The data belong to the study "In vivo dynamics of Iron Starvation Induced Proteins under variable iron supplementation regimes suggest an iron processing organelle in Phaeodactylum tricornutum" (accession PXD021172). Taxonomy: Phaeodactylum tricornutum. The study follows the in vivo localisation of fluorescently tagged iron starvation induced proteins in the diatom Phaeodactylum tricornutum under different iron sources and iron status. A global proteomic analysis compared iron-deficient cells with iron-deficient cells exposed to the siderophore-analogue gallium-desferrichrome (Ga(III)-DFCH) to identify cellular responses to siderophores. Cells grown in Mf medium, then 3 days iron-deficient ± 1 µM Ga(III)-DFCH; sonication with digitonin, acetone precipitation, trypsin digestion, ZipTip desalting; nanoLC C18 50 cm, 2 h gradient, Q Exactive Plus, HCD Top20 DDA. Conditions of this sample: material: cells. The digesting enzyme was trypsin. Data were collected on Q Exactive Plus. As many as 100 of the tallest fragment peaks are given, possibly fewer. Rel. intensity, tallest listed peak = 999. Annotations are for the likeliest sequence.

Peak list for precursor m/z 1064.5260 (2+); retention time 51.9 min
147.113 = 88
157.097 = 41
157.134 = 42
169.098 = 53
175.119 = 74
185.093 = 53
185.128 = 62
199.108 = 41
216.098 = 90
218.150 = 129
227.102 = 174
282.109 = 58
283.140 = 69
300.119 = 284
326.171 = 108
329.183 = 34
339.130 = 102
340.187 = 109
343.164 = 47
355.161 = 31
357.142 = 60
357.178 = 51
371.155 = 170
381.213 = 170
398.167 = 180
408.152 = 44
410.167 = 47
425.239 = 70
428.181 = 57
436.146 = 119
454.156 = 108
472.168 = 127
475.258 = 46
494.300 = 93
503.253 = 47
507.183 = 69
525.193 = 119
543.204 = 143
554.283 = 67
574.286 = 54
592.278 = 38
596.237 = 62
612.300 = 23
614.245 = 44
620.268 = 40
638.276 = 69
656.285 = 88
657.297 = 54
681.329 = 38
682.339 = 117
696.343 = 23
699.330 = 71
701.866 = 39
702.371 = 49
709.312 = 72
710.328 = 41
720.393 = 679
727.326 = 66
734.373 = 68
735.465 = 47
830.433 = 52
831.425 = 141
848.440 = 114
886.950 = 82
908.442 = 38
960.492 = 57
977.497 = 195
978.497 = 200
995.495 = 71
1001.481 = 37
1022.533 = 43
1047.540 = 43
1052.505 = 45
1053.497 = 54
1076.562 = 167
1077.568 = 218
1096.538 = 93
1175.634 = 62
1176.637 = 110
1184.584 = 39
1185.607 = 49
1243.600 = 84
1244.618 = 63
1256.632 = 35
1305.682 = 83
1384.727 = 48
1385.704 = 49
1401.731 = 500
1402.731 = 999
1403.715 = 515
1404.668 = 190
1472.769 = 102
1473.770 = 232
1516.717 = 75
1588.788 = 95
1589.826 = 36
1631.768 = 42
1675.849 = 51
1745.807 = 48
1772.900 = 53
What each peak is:
* 147.11 = y(1) +K
* 218.15 = y(2) +A
* 381.21 = y(3) +Y
* 494.30 = y(4) +L
* 720.39 = y(6) +PE
* 977.50 = y(8) +EQ
* 1076.56 = y(9) +V
* 1175.63 = y(10) +V
* 1401.73 = y(12) +PE
* 1472.77 = y(13) +A
* 185.13 = b(2) +LA
* 357.18 = b(4) +N[+0.9840]G
* 656.29 = b(7) +PSD
* 727.33 = b(8) +A
* 1052.51 = b(11) +PEV
* 830.43 = y(7)-H2O
* 831.43 = y(7)-NH3
* 638.28 = b(7)-H2O
* 709.31 = b(8)-H2O
* 157.13 = a(2)
* 329.18 = a(4)
* 699.33 = a(8)
* 282.11 = int PSD-H2O
* 300.12 = int PSD
* 326.17 = int PEV
* 340.19 = int PEL
* 355.16 = int EQP
* 357.14 = int N[+0.9840]GPS
* 371.16 = int PSDA
* 425.24 = int PEVV
* 503.25 = int PELY
* 554.28 = int PEVVE
* 574.29 = int PELYA
* 682.34 = int PEVVEQ
* 978.50 = y(8) M+1
* 1077.57 = y(9) M+1
Putative peptide: LAN[+0.9840]GPSDAPEVVEQPELYAK (high, 98%)
Modified residues: deamidation on N3; Molecular formula: C94H146N22O34; Error: +0.1 ppm; Explained intensity: 44%; Cleavages seen: 12 of 19; Residues whose order the peaks leave open: L1-A2, N3-G4, P5-D7, P9-E10, E13-Q14, P15-E16